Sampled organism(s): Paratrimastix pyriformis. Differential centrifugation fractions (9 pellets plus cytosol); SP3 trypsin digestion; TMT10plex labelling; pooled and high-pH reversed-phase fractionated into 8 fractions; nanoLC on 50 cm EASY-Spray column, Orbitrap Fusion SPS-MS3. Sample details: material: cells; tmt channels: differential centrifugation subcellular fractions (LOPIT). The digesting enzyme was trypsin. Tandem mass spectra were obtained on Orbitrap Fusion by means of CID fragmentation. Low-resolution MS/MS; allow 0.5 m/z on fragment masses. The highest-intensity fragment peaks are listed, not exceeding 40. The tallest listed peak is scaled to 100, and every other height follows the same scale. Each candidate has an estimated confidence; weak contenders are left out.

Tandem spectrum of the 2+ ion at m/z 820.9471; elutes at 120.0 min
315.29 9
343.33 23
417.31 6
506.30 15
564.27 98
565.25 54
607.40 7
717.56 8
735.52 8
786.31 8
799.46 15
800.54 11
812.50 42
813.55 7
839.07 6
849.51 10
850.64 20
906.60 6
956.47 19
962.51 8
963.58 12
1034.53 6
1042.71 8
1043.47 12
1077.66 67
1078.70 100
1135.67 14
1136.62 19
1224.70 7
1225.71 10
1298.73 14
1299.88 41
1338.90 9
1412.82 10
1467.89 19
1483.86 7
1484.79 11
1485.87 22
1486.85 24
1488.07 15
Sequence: [+229.1629]-LYTQNIDFLER - 99%
Mods: a TMT 6/10/11-plex tag on the N-terminus
Elemental formula: C72[13C]4H118N17[15N]O22
Precursor error: +1.5 ppm
Intensity explained: 38%
Bond coverage: 8 of 10
From protein: NAD-dependent protein deacetylase Sirt2 (PAPYR_1070, A0ABQ8UTH4)
Protein's organism: Paratrimastix pyriformis
Order taken from the database: L9-R11
Labelled peaks: {"a1": 315.29, "b1": 343.33, "y3": 417.31, "b2": 506.30, "y4": 564.27, "b3": 607.40, "b4-H2O": 717.56, "b4": 735.52, "b5": 849.51, "y7": 906.60, "b6": 962.51, "y8": 1034.53, "b7": 1077.66, "y9": 1135.67, "b8": 1224.70, "y10": 1298.73}